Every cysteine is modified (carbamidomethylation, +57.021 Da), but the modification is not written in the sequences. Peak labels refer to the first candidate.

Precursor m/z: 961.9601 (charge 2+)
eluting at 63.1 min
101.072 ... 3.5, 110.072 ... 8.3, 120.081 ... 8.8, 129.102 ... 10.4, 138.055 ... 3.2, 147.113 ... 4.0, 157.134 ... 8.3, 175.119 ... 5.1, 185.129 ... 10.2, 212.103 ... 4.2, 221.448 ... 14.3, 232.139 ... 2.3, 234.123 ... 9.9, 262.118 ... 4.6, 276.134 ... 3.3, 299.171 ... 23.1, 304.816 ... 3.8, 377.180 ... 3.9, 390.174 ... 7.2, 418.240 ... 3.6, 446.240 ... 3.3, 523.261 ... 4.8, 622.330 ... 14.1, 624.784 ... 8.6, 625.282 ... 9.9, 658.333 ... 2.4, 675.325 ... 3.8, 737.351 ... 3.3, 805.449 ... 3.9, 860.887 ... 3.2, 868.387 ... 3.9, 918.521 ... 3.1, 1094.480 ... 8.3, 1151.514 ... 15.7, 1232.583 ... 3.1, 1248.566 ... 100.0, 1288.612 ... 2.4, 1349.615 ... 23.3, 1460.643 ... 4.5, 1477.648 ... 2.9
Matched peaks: 175.12 = y1 +R | 232.14 = y2 +G | 523.26 = y4 +YQ | 622.33 = y5 +V | 737.35 = y6 +D | 868.39 = y7 +M | 1094.48 = y9 +PE | 1151.51 = y10 +G | 1248.57 = y11 +P | 624.78 = y11++ | 1349.62 = y12 +T | 1477.65 = y13 +Q | 185.13 = b2 +AL | 299.17 = b3 +N | 446.24 = b4 +F | 1460.64 = y13-NH3 | 860.89 = y15-H2O++ | 157.13 = a2 | 234.12 = int(NF-CO) | 262.12 = int(NF) | 276.13 = int(FQ) | 377.18 = int(FQT) | 390.17 = int(NFQ) | 101.07 = Imm-Q | 120.08 = Imm-F | 625.28 = y11++ iso1
Rank 1: ALNFQTPGPEMDVYQGR
Confidence: very high
Modified residues: none | Monoisotopic mass: 1921.8992 Da | Backbone bonds with an ion: 13 of 16 | Protein's organism: Homo sapiens | Observed mass: 1921.906 Da

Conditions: In terms of species, the sample is from Homo sapiens. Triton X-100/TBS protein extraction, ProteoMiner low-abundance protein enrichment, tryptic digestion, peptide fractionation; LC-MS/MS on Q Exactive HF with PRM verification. Sample details: material: liver tissue; method: LC-MS/MS, Q Exactive HF. Frag. method: HCD.